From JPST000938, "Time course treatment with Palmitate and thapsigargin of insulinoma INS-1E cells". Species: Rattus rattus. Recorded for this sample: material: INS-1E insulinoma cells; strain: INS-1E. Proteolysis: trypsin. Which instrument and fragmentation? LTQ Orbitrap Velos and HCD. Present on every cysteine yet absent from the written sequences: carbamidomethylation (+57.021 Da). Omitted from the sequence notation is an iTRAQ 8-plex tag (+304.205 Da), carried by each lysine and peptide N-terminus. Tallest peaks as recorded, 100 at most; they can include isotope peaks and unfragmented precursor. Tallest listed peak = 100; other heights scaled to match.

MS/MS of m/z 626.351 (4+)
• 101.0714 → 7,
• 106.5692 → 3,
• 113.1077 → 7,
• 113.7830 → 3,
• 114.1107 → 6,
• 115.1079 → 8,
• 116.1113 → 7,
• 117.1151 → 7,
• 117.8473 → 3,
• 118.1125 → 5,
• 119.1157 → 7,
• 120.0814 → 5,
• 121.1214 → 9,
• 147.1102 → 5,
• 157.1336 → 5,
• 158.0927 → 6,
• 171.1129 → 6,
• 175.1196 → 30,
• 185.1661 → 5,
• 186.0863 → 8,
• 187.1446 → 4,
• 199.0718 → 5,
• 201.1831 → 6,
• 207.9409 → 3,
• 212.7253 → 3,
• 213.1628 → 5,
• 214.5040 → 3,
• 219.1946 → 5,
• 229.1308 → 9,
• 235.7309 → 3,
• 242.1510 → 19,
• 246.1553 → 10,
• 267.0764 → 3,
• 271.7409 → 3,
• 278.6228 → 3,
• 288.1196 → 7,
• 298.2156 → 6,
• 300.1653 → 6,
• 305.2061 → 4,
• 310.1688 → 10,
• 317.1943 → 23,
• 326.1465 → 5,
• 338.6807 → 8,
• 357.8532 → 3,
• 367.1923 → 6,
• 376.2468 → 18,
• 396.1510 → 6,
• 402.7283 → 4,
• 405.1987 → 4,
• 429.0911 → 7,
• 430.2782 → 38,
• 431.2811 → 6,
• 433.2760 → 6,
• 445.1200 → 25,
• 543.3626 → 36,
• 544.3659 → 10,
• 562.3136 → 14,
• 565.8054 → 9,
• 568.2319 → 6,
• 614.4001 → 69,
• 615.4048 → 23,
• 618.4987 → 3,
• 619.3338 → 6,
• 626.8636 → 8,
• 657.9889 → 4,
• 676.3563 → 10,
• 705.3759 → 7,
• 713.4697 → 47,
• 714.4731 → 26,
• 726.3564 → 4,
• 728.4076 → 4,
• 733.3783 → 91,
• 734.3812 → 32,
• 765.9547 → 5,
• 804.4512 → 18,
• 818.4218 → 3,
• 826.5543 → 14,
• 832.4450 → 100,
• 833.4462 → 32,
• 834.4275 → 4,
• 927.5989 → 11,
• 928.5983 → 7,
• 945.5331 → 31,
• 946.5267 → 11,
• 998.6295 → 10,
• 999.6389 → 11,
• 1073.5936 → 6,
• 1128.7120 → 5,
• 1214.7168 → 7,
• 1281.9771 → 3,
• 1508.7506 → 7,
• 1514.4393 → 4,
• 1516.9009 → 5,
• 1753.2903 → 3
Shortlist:
  AGEGGGVIQGSASEATLVALLAAR (prob. 0.99)
Chemical formula: C100[13C]7H184N31[15N]O36; Theoretical neutral mass: 2501.3756 Da; Measured neutral mass: 2501.375 Da; Residues the ladder does not order: G10-A12, S13-E14
Assignments: b7 at 832.4450, b6 at 733.3783, y6 at 614.4001, y7 at 713.4697, y4 at 430.2782, y5 at 543.3626, b6 iso1 at 734.3812, b7 iso1 at 833.4462, b8 at 945.5331, y1 at 175.1196, y7 iso1 at 714.4731, y6 iso1 at 615.4048, y3 at 317.1943, IQ internal at 242.1510, a7 at 804.4512, b1 at 376.2468, b3 at 562.3136, y8 at 826.5543, b8 iso1 at 946.5267, y9 at 927.5989, y10 iso1 at 999.6389, y2 at 246.1553, y5 iso1 at 544.3659, b5 at 676.3563, y10 at 998.6295, y2-NH3 at 229.1308, tag reporter at 121.1214, tag reporter at 115.1079, QG internal at 186.0863, ASE internal at 288.1196, tag reporter at 113.1077, Imm-Q at 101.0714, tag reporter at 119.1157, y9 iso1 at 928.5983, a6 at 705.3759, tag reporter at 116.1113, tag reporter at 117.1151, y12 at 1214.7168, y4 iso1 at 431.2811, b9 at 1073.5936, y1-NH3 at 158.0927, b2 at 433.2760, y3-NH3 at 300.1653, tag reporter at 114.1107, VA internal at 171.1129, ALL internal at 298.2156, b4 at 619.3338, tag reporter at 118.1125, VI-CO internal at 185.1661, VI internal at 213.1628